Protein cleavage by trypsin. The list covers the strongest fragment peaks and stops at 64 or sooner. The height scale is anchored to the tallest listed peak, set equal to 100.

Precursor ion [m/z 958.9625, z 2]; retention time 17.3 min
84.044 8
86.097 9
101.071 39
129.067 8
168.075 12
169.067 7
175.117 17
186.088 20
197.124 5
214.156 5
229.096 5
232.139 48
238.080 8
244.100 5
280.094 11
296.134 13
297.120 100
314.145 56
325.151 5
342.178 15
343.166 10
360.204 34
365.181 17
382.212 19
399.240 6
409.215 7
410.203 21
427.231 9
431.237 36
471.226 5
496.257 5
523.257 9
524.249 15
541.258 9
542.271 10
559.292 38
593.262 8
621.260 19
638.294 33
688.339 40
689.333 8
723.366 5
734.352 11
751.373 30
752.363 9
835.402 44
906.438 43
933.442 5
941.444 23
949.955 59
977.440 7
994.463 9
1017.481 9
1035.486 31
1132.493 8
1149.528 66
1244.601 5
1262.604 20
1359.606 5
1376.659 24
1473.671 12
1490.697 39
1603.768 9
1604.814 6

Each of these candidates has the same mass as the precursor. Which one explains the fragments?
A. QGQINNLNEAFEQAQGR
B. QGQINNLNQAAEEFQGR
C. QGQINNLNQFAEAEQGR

(A)

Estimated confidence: confident
Identified fragments:
imm(E-H2O)	84.044
imm(L/I)	86.097
a1	101.071
b2-H2O	168.075
y1	175.117
b2	186.088
int. NN	229.096
y2	232.139
b3-H2O	296.134
b3-NH3	297.120
b3	314.145
int. INN	342.178
y3-NH3	343.166
y3	360.204
a4	399.240
b4-H2O	409.215
b4-NH3	410.203
b4	427.231
y4	431.237
int. NLNE	471.226
b5-H2O	523.257
b5-NH3	524.249
b5	541.258
y5-NH3	542.271
y5	559.292
b6-NH3	638.294
y6	688.339
y6 13C	689.333
b7-NH3	751.373
y7	835.402
y8	906.438
precursor-H2O++	949.955
b9-NH3	994.463
y9-H2O	1017.481
y9	1035.486
y10-NH3	1132.493
y10	1149.528
y11-H2O	1244.601
y11	1262.604
y12-NH3	1359.606
y12	1376.659
y13-NH3	1473.671
y13	1490.697
y14	1603.768